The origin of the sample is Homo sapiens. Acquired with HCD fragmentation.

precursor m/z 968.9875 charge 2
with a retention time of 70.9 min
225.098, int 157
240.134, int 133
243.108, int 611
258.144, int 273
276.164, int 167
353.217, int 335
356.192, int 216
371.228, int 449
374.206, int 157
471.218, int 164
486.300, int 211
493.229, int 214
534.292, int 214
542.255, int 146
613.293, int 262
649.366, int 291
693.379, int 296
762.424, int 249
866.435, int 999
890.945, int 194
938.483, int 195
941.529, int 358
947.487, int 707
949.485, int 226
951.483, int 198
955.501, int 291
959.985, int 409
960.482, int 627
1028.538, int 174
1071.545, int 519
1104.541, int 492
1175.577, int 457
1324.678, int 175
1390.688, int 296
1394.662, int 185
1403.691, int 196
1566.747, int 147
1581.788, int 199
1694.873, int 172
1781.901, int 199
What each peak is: {"243.108": "y_2", "356.192": "y_3", "471.218": "y_4", "542.255": "y_5", "613.293": "y_6", "866.435": "y_9", "1104.541": "y_11", "1175.577": "y_12", "1403.691": "y_14", "1566.747": "y_15", "890.945": "y_17²⁺", "258.144": "b_2", "371.228": "b_3", "534.292": "b_4", "1071.545": "b_9", "1324.678": "b_12", "1581.788": "b_15", "1694.873": "b_16", "1781.901": "b_17", "225.098": "y_2-H2O", "240.134": "b_2-H2O", "353.217": "b_3-H2O", "959.985": "p-H2O²⁺", "960.482": "p-NH3²⁺", "493.229": "TLYD internal"}
Putative IDs:
* [Carbamyl]-LTLYDIAHTPGVAADLSH | 99%
Chemical formula: C86H133N23O28; Explained intensity: 67%; Bond coverage: 13 of 17